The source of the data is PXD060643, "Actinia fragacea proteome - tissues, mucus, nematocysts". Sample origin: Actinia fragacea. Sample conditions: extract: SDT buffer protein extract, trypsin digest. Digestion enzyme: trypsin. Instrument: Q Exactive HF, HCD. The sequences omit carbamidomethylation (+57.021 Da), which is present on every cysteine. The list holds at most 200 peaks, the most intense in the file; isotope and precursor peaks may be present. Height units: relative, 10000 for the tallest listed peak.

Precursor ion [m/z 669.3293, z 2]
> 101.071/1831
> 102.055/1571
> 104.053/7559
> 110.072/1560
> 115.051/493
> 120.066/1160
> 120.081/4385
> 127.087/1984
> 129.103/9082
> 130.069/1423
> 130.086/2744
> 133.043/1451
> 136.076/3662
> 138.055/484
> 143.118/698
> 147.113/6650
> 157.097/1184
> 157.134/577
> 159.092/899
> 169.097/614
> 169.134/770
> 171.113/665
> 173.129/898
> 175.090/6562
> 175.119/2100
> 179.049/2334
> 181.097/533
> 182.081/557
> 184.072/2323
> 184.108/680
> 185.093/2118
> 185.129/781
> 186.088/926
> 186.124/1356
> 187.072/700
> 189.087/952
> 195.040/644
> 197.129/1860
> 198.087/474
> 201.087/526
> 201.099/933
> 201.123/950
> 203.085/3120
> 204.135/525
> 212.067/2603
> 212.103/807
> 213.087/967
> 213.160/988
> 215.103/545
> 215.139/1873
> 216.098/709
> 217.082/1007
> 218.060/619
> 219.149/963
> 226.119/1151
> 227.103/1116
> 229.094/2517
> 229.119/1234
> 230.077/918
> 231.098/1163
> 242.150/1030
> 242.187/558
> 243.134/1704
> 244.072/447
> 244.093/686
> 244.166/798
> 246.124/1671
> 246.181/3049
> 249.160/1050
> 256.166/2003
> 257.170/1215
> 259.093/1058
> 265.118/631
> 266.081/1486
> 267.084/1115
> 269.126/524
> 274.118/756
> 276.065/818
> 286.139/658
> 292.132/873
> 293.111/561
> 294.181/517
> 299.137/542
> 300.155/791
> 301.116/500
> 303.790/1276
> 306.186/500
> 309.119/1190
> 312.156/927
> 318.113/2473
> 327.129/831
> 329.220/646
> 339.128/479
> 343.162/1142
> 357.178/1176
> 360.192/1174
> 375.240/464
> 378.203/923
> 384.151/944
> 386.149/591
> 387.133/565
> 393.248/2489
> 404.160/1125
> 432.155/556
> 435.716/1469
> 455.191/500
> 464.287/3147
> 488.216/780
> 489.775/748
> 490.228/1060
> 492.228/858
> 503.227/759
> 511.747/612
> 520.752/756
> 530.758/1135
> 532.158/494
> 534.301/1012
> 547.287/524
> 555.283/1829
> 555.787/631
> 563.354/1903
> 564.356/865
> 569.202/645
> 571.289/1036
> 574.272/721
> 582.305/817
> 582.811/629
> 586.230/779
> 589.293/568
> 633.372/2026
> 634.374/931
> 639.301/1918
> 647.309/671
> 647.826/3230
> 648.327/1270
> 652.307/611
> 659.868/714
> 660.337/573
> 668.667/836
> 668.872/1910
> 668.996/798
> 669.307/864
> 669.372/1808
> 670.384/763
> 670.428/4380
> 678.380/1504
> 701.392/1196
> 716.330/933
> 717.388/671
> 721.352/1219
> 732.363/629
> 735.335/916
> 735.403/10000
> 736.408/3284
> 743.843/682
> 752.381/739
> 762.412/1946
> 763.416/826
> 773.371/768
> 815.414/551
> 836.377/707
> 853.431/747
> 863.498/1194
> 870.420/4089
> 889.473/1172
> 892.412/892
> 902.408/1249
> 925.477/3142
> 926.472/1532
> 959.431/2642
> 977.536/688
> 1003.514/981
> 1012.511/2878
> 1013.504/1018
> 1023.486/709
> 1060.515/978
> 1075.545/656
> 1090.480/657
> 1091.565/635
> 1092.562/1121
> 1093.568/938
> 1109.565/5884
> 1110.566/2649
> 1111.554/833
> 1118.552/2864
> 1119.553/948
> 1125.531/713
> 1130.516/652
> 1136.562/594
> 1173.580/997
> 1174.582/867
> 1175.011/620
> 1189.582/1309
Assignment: NNPSYEVRPVY
How sure: 99%
Chemical formula: C60H88N16O19 | Error: +2.2 ppm | Matched intensity: 15% | Backbone bonds with an ion: 8 of 10 | Observed mass: 1336.644 Da | Cleavage: one end was not made by the enzyme
Assignments:
1109.57 → y9
136.08 → immonium Y
925.48 → y7
1012.51 → y8
1110.57 → y9 M+1
212.07 → b2-NH3
229.09 → b2
633.37 → y5
762.41 → y6
555.28 → y9²⁺
102.06 → immonium E
309.12 → b3-NH3
360.19 → y3-H2O
534.30 → y4
201.10 → a2
634.37 → y5 M+1
378.20 → y3
763.42 → y6 M+1
1091.57 → y9-H2O
555.79 → y9²⁺ M+1
182.08 → y1